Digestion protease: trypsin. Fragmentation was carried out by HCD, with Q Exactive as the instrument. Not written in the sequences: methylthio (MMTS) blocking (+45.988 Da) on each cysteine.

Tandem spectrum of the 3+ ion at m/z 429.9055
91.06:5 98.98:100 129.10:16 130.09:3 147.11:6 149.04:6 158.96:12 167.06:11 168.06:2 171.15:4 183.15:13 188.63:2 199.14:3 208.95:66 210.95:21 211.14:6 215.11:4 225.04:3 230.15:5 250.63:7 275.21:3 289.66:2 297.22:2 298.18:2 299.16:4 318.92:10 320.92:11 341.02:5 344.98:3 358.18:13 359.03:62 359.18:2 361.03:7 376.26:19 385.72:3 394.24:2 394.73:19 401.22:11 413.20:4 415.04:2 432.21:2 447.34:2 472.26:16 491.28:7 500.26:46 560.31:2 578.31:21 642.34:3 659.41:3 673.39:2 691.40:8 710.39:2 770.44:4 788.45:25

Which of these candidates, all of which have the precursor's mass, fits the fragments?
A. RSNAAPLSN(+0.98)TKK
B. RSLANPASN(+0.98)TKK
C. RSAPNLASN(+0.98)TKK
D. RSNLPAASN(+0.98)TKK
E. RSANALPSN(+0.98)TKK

A, RSNAAPLSN(+0.98)TKK. How many b and y ions match? 16 for A, 8 for B, 8 for C, 9 for D and 13 for E.

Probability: 99%
Assigned peaks: y1 147.11; y2 275.21; y3 376.26; y3++ 188.63; y4 491.28; y5 578.31; y5++ 289.66; y6 691.40; y7 788.45; y7++ 394.73; b3 358.18; b4++ 215.11; b5 500.26; b5++ 250.63; b6++ 299.16; b7 710.39; y1-H2O 129.10; y1-NH3 130.09; y5-H2O 560.31; y6-H2O 673.39; y7-H2O 770.44; y7-H2O++ 385.72; a5 472.26; int PLS 298.18; int PLSN(+0.98) 413.20; int SN(+0.98)TK 432.21; int PLSN(+0.98)TK 642.34